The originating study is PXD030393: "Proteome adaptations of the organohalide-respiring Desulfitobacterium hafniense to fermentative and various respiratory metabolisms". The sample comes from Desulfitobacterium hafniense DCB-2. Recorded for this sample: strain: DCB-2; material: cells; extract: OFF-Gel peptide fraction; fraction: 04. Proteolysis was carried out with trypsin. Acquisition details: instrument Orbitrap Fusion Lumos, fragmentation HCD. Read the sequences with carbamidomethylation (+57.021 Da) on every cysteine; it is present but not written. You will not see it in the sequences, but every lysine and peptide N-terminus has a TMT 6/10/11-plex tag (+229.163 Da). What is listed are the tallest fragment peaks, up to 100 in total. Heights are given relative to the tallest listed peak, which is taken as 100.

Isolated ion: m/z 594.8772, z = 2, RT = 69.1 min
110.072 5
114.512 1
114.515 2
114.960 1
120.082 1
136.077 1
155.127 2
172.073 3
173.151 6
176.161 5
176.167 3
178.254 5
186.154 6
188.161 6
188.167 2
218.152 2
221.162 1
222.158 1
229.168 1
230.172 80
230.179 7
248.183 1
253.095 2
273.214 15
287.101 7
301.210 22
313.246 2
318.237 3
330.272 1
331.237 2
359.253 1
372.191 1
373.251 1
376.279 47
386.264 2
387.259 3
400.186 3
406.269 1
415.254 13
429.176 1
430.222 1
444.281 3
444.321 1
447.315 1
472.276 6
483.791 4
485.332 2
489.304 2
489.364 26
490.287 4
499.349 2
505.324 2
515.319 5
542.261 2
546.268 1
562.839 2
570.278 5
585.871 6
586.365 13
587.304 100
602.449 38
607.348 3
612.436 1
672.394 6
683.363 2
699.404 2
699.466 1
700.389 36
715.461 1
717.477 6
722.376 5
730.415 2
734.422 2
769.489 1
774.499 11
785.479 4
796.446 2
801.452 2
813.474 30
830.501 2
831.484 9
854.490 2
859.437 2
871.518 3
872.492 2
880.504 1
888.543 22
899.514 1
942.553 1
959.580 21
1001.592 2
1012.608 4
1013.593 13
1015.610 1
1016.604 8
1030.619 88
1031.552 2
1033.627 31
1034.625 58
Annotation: 172.073 = int(NG); 230.172 = tag ion; 273.214 = a1; 287.101 = int(NGD); 301.210 = b1; 359.253 = y1-NH3; 376.279 = y1; 387.259 = a2; 400.186 = int(NGDI); 415.254 = b2; 444.281 = a3; 472.276 = b3; 489.364 = y2; 570.278 = b4-NH3; 585.871 = p-H2O++; 586.365 = p-NH3++; 587.304 = b4; 602.449 = y3; 672.394 = a5; 683.363 = b5-NH3; 699.466 = y4-H2O; 700.389 = b5; 717.477 = y4; 774.499 = y5; 785.479 = a6; 796.446 = b6-NH3; 813.474 = b6; 871.518 = y6-NH3; 888.543 = y6
Likeliest peptide: ANGDIIK
Match probability: 99%
Mods: only the fixed ones; Elemental formula: C47[13C]8H95N11[15N]2O15; Calculated mass: 1187.7280 Da; Error: +10.0 ppm; Cleavages seen: 6 of 6; Residues whose order the peaks leave open: none